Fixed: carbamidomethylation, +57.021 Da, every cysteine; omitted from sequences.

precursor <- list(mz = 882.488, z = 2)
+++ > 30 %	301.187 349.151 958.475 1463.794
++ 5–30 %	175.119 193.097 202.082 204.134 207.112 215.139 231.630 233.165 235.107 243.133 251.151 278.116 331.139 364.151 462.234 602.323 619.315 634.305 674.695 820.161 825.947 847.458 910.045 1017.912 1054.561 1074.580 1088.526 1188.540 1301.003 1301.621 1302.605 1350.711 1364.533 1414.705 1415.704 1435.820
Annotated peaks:
204.134 → y2 +GK
301.187 → y3 +P
1054.561 → y9
825.947 → y15^2
847.458 → b8
1074.580 → b10 +NI
602.323 → b11^2 +E
1350.711 → b12 +F
1463.794 → b13 +I
Candidate: IPEGTIVHNIEFIPGK
Conf.: 99%
PTMs: none
Elemental formula: C82H130N20O23
Calculated monoisotopic mass: 1762.9618 Da
Intensity explained: 38%
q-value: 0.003

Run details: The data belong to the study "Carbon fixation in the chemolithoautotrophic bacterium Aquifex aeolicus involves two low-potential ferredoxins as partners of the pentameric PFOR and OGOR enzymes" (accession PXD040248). Sample: Aquifex aeolicus. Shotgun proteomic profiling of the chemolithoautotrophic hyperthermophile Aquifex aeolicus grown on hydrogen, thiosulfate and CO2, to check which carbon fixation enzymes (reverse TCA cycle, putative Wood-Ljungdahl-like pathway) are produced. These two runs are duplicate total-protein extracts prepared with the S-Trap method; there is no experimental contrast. Recorded for this sample: strain: VF5; material: cells; medium: SME mineral medium with thiosulfate under H2/CO2; time: late exponential phase; extract: total protein extract (5% SDS), S-Trap digestion. Digestion protease: trypsin. Run on Q Exactive, fragmented with HCD.